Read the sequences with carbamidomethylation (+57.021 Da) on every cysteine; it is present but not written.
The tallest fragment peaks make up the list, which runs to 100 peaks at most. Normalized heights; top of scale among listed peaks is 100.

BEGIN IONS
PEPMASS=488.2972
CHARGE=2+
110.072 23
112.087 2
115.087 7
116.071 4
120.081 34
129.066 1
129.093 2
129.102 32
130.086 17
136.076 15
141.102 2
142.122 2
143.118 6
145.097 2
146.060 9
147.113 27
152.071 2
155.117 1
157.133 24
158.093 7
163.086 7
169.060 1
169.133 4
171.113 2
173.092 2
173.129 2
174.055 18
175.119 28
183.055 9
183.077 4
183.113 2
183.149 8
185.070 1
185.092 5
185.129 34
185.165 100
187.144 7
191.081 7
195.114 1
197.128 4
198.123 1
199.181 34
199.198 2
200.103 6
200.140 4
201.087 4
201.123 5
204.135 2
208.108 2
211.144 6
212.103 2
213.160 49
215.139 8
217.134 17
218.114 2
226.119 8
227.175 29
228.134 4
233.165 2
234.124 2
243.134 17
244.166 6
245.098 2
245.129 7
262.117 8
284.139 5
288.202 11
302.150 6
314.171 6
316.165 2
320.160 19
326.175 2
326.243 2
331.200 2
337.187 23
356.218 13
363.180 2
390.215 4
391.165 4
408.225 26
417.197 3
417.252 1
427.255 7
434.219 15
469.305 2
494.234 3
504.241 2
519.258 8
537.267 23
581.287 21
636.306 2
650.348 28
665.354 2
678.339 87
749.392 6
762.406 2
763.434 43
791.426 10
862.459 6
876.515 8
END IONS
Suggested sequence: VLLLEAW[+3.9949]K (good, 90%)
Precursor mass error: -0.2 ppm; Intensity explained: 40%; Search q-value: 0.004
Fragment assignments: 147.113 [y1 +K], 337.187 [y2 +W[+3.9949]], 408.225 [y3 +A], 537.267 [y4 +E], 650.348 [y5 +L], 763.434 [y6 +L], 876.515 [y7 +L], 213.160 [b2 +VL], 326.243 [b3 +L], 129.102 [y1-H2O], 130.086 [y1-NH3], 320.160 [y2-NH3], 390.215 [y3-H2O], 519.258 [y4-H2O], 185.165 [a2], 314.171 [int LEA], 356.218 [int LLE], 427.255 [int LLEA], 469.305 [int LLLE], 504.241 [int LEAW[+3.9949]]

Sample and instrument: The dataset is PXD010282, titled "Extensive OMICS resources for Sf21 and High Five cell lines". Species listed for the study: Spodoptera frugiperda and Trichoplusia ni. Sample conditions: strain: Sf21; material: cells; extract: tryptic peptides, high pH reversed-phase prefractionated; method: MaxQuant Andromeda peak list, HCD FTMS. Protein digestion was performed with trypsin. These are deconvoluted peaks, so an ion of higher charge, the precursor included, can appear at its 1+ m/z.